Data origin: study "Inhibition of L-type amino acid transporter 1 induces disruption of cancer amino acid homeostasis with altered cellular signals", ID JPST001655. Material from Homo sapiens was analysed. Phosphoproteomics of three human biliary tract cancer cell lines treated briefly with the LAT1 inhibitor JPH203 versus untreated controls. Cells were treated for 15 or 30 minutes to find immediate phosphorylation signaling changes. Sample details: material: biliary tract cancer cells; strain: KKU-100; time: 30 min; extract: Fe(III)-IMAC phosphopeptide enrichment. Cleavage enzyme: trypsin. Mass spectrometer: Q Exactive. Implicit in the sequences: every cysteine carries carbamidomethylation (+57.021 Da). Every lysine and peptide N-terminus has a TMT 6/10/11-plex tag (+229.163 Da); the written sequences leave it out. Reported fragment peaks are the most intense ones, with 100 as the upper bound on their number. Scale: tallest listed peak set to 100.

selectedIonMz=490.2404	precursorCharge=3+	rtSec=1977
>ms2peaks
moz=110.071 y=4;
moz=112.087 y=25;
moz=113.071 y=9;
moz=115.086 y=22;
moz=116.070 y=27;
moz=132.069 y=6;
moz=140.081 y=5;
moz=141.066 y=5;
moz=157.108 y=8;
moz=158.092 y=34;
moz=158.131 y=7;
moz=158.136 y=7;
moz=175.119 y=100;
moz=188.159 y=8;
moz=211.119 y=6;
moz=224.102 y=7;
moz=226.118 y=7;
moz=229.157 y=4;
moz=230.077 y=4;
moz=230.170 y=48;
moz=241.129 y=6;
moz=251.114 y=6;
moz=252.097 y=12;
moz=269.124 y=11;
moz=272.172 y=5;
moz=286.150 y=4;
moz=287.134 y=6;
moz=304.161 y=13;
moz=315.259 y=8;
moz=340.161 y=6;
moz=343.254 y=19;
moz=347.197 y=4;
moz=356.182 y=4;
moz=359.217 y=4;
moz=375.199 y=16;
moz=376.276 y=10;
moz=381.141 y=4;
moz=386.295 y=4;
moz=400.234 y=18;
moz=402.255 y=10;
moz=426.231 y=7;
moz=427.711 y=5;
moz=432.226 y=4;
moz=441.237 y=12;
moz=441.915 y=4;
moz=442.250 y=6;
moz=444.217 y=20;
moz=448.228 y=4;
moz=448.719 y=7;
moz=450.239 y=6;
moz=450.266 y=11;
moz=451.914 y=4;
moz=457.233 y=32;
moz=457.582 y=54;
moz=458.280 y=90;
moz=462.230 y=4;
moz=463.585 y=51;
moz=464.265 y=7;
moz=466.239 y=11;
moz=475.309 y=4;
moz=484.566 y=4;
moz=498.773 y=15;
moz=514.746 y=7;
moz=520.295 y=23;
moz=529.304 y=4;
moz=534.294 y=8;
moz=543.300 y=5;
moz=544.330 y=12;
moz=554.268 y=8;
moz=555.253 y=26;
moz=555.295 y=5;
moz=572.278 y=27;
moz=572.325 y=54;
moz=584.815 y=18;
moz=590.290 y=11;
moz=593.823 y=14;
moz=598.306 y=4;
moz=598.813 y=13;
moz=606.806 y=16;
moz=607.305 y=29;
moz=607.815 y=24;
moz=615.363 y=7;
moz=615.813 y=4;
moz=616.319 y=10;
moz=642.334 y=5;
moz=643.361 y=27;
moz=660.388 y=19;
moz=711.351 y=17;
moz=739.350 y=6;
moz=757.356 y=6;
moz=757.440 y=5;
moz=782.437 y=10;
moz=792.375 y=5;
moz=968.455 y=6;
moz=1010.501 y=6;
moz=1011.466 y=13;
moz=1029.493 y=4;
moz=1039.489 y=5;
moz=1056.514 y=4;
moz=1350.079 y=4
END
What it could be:
1) LDNARQS[+79.9663]AER - 0.99
PTMs: phosphorylation on S7
Molecular formula: C53[13C]4H99N19[15N]O23P
Precursor error: -2.7 ppm
Explained intensity: 52%
Bonds covered: 9 of 9
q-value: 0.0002
Precursor neutral mass: 1467.699 Da
Residues whose order the peaks leave open: none
Fragment matches: imm(R-NH3) 112.087 | y1-H2O 157.108 | y1-NH3 158.092 | y1 175.119 | int(DN) 230.077 | intact tag 230.170 | y2-H2O 286.150 | y2-NH3 287.134 | y2 304.161 | a1 315.259 | b1 343.254 | y3 375.199 | b5++ 400.234 | y4-H3PO4 444.217 | y8-H3PO4++ 457.233 | precursor-H3PO4+++ 457.582 | b2 458.280 | b6++ 464.265 | precursor-NH3+++ 484.566 | b7-H3PO4++ 498.773 | y9-H3PO4++ 514.746 | b8-H3PO4++ 534.294 | a3 544.330 | b3-NH3 555.295 | y5-H3PO4 572.278 | b3 572.325 | b9-H3PO4++ 598.813 | a4 615.363 | b4 643.361 | b5-NH3 782.437